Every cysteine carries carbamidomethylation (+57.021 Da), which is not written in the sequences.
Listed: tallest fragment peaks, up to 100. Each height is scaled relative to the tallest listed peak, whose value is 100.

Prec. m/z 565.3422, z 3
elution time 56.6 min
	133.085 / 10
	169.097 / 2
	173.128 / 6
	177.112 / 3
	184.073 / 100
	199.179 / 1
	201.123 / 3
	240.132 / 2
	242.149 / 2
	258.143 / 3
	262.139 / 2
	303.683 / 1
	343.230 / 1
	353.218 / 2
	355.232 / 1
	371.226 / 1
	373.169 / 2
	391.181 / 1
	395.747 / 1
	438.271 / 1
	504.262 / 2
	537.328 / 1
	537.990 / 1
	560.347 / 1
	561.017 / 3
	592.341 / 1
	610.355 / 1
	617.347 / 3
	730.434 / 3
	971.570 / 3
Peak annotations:
| m/z | ion |
|---|---|
| 262.139 | y2 +DK |
| 391.181 | y3 +E |
| 504.262 | y4 +I |
| 617.347 | y5 +L |
| 730.434 | y6 +L |
| 971.570 | y9 +GAL |
| 201.123 | b2 +TV |
| 258.143 | b3 +G |
| 371.226 | b4 +I |
| 610.355 | b7 +PAA |
| 373.169 | y3-H2O |
| 240.132 | b3-H2O |
| 353.218 | b4-H2O |
| 592.341 | b7-H2O |
| 173.128 | a2 |
| 343.230 | a4 |
| 242.149 | AIG internal |
| 355.232 | IGAL internal |
Suggested sequence: TVGIPAAIGALLLIEDK [almost certain]
Modifications: none; Elemental formula: C78H136N18O23; Calculated monoisotopic mass: 1693.0026 Da; Precursor error: +1.3 ppm; Cleavages seen: 10 of 16; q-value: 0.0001; Precursor neutral mass: 1693.005 Da; Order taken from the database: T1-V2, P5-A7, G9-L11, D16-K17

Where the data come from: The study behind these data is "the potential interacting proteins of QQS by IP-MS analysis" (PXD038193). Biological source: Arabidopsis thaliana. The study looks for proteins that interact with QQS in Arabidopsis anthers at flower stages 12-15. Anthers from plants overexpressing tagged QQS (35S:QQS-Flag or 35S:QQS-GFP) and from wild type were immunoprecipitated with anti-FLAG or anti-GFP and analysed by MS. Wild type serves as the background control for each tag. Conditions of this sample: material: anthers; time: flower stage 12-15; genotype: QQS overexpression (35S:QQS-Flag); extract: anti-FLAG immunoprecipitation. Protein digestion was performed with trypsin. The instrument in this experiment was LTQ; ions were fragmented by HCD.